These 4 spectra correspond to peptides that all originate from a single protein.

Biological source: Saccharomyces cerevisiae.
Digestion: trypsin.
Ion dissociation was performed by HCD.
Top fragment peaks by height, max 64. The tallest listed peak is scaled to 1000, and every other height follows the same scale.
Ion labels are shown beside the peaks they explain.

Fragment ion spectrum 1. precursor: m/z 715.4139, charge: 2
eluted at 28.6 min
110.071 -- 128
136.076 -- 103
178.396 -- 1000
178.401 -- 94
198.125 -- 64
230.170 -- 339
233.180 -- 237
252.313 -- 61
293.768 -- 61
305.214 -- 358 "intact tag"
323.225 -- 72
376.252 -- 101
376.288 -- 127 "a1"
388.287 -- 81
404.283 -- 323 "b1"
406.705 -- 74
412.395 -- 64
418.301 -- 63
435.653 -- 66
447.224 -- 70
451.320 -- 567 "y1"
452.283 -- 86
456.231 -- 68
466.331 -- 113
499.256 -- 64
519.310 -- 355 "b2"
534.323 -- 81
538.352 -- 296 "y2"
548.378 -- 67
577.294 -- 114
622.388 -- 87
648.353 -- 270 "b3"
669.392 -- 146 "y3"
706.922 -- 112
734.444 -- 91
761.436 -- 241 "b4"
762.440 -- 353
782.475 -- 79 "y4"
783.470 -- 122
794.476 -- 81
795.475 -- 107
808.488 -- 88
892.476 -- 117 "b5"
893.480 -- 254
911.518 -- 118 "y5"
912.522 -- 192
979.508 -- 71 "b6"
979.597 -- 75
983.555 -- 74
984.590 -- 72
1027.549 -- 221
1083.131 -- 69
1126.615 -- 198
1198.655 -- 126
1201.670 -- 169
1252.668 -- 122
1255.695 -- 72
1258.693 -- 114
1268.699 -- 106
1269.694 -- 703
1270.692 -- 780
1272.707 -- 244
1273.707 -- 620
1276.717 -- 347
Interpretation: [TMTpro]-VDELMSK[TMTpro]
How sure: 99%

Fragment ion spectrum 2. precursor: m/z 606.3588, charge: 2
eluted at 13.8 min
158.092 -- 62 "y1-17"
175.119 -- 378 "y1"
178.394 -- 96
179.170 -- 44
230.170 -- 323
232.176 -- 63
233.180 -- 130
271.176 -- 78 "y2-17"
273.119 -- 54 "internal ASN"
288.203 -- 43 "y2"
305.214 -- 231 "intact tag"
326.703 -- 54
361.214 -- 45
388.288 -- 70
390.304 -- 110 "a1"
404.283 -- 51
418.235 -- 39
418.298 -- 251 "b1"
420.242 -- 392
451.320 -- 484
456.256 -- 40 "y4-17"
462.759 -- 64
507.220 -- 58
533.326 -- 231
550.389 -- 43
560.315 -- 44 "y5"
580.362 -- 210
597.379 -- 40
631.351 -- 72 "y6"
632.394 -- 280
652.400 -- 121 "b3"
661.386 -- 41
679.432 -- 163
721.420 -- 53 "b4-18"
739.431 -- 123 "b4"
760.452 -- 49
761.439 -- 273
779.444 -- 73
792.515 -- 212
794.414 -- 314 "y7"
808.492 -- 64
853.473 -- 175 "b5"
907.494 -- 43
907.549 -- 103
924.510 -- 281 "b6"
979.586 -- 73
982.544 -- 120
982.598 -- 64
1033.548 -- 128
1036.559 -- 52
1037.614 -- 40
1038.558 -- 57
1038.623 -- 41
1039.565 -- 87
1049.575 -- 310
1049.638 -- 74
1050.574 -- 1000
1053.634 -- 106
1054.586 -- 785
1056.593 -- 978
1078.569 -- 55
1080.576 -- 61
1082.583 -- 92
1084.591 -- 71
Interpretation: [TMTpro]-IYASNAIR
How sure: 99%

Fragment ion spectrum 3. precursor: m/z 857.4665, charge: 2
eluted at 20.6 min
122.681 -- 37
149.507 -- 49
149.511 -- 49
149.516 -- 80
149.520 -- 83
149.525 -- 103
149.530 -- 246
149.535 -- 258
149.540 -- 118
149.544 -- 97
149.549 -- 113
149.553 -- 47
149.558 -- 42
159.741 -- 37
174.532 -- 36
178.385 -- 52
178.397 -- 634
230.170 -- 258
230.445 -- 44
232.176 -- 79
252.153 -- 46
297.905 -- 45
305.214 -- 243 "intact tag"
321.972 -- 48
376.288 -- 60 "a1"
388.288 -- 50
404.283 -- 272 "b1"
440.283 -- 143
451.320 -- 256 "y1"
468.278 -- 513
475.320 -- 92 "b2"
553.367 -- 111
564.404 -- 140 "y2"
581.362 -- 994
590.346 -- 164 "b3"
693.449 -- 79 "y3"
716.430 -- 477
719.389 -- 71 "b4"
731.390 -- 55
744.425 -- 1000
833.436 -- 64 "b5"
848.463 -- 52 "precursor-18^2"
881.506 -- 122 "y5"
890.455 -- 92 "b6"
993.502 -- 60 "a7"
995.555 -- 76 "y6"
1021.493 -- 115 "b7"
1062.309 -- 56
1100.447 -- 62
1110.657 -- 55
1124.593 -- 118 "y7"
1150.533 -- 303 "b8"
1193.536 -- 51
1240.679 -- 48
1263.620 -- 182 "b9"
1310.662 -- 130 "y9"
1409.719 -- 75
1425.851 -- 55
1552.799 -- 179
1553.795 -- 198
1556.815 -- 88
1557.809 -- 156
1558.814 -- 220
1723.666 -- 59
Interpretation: [TMTpro]-VADENGMELK[TMTpro]
How sure: 99%

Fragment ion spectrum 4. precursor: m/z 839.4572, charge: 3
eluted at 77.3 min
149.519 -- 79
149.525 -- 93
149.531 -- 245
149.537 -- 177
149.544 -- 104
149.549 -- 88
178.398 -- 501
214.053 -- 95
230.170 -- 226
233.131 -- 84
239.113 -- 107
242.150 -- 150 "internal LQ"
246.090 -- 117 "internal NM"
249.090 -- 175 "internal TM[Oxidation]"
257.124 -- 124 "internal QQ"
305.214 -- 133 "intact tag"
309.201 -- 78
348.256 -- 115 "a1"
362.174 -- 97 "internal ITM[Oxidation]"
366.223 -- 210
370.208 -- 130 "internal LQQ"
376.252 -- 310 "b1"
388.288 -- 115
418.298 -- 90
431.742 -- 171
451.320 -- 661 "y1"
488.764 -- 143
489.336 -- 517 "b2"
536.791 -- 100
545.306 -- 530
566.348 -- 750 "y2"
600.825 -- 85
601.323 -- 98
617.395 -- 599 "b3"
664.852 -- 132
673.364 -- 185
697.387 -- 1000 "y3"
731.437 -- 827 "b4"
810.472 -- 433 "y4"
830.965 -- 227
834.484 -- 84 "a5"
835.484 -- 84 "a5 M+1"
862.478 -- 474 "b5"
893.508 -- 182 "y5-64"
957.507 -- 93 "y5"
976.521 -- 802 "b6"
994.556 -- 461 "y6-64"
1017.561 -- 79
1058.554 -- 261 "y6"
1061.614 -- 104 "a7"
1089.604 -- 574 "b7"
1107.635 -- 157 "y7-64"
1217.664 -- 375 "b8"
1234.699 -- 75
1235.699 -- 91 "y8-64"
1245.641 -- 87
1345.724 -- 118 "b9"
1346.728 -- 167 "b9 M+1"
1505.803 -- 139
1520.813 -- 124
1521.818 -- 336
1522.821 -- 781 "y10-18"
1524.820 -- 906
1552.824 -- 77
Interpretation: [TMTpro]-ALQNMNLQQITM[Oxidation]IMDK[TMTpro]
How sure: 99%

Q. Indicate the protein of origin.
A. Vacuolar protein-sorting-associated protein 46 (DID2, P69771).

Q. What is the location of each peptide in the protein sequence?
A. IYASNAIR (54-61), ALQNMNLQQITMIMDK (106-121), VDELMSK (153-159), VADENGMELK (160-169).

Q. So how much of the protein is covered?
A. 41 of 204 amino acid residues (20%).